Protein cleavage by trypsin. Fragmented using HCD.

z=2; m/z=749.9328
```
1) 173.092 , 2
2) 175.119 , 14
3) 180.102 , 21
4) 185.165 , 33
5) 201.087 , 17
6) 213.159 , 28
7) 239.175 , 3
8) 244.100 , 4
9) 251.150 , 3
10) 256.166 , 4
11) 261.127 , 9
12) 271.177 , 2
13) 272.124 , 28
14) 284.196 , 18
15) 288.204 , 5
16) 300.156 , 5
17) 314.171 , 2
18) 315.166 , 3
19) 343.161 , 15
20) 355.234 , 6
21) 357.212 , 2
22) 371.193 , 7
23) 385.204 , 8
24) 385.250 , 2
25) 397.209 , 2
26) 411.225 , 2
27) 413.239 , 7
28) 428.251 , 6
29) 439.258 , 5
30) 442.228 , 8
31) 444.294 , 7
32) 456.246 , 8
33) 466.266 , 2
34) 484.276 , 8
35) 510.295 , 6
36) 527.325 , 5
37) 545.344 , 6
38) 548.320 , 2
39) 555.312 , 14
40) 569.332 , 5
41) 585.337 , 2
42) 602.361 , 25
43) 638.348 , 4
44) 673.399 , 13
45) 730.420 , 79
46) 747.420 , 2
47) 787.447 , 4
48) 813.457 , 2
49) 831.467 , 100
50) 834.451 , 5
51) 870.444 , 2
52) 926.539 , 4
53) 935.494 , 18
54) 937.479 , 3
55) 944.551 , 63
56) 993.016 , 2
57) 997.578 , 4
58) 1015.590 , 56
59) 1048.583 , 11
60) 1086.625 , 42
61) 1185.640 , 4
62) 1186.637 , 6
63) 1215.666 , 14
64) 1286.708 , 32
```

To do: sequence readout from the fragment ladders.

The precursor has m/z 749.9328 and charge 2+, which gives a neutral mass of 1497.851 Da.

y ladder, read from the C-terminal end, beginning with water plus a proton (19.018):
y1 175.119: +156.101 = R
y2 288.204: +113.085 = L/I
y 444.294: +156.090 = a gap consistent with R, or G + V
y 545.344: +101.050 = T
y 602.361: +57.017 = G
y 673.399: +71.038 = A
y 730.420: +57.021 = G
y 831.467: +101.047 = T
y 944.551: +113.084 = L/I
y 1015.590: +71.039 = A
y 1086.625: +71.035 = A
y 1215.666: +129.041 = E
y 1286.708: +71.042 = A
Delta (MH+ - last y): 212.15 = a gap consistent with L/I + V

b series (read from the N-terminus; start 1.007, a proton):
b2 213.159: +212.152 = a gap consistent with L/I + V
b3 284.196: +71.037 = A
b4 413.239: +129.043 = E
b5 484.276: +71.037 = A
b6 555.312: +71.036 = A

From these steps alone: [212.152]AEAALTGAGT[156.090]LR. L stands for leucine or isoleucine, which have the same mass.

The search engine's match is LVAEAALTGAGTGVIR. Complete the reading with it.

212.152: LV, 212.152 by calculation
156.090: GV, 156.090 by calculation
Calculated mass 1497.851 Da; observed 1497.851 Da.

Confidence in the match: 99%
Assigned peaks: y1+ +R at 175.119; y2+ +I at 288.204; y4+ +GV at 444.294; y5+ +T at 545.344; y6+ +G at 602.361; y7+ +A at 673.399; y8+ +G at 730.420; y9+ +T at 831.467; y10+ +L at 944.551; y11+ +A at 1015.590; y12+ +A at 1086.625; y13+ +E at 1215.666; y14+ +A at 1286.708; b2+ +LV at 213.159; b3+ +A at 284.196; b4+ +E at 413.239; b5+ +A at 484.276; b6+ +A at 555.312; y2-NH3+ at 271.177; y5-H2O+ at 527.325; y6-NH3+ at 585.337; y9-H2O+ at 813.457; y10-H2O+ at 926.539; y11-H2O+ at 997.578; b5-H2O+ at 466.266; a2+ at 185.165; internal AE-CO at 173.092; internal AE at 201.087; internal AAL at 256.166; internal AEA at 272.124; internal VAE at 300.156; internal GTGV at 315.166; internal AEAA at 343.161; internal AALT at 357.212; internal VAEA at 371.193
Probably co-isolated: LM[Oxidation]VEQGASDLHITSGAAPYLR [z=3] - b2+ at 261.127; y4+ at 548.320; y8+ at 834.451; y9+ at 935.494; y10+ at 1048.583; y11+ at 1185.640